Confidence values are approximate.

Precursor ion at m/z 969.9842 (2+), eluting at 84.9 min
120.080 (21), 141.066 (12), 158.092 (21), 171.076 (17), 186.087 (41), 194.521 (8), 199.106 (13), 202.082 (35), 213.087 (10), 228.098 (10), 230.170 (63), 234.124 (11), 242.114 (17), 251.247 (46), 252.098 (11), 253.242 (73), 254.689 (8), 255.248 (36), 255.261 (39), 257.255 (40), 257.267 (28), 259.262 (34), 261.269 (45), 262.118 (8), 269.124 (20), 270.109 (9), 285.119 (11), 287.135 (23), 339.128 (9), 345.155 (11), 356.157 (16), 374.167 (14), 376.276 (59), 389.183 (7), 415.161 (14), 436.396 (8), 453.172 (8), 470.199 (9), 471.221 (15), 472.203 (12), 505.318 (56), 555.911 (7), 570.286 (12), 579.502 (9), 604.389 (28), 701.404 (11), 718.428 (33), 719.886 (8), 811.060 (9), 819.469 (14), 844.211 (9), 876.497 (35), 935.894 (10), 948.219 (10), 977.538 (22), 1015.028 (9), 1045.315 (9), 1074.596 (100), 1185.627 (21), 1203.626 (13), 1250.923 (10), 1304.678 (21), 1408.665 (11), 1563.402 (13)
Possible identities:
1) NATSNFTEPTGTNVEK(tmt) (high)
Modified residues: a TMT 6/10/11-plex tag on K16
Formula: C79[13C]4H132N21[15N]O31
Intensity explained: 53%
Cleavages seen: 12 of 15
Source protein: NADH dehydrogenase [ubiquinone] 1 alpha subcomplex subunit 11 (MGAL_10B031310, A0A8B6EXL9)
Species: Mytilus galloprovincialis
Neutral mass: 1937.954 Da
Order not fixed by the main ion series: N1-A2, N5-F6, T7-E8
What each peak is:
376.276	y1
505.318	y2
604.389	y3
718.428	y4
819.469	y5
876.497	y6
977.538	y7
1074.596	y8
1304.678	y10
186.087	b2
287.135	b3
374.167	b4
701.404	y4-NH3
1185.627	y9-H2O
269.124	b3-H2O
270.109	b3-NH3
356.157	b4-H2O
470.199	b5-H2O
158.092	a2
199.106	internal-PT
202.082	internal-SN
234.124	internal-NF-CO
262.118	internal-NF
471.221	internal-PTGTN
570.286	internal-PTGTNV
120.080	imm(F)
230.170	whole tag

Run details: The sample was prepared from Mytilus galloprovincialis. Sample details: material: oocytes; multiplexed conditions: seawater control, DMSO 1.5 M, ethylene glycol 1.5 M, each cryoprotectant with flash freezing or monitored slow freezing; fraction: 2. Enzyme: trypsin. The measurements were made on LTQ Orbitrap Elite.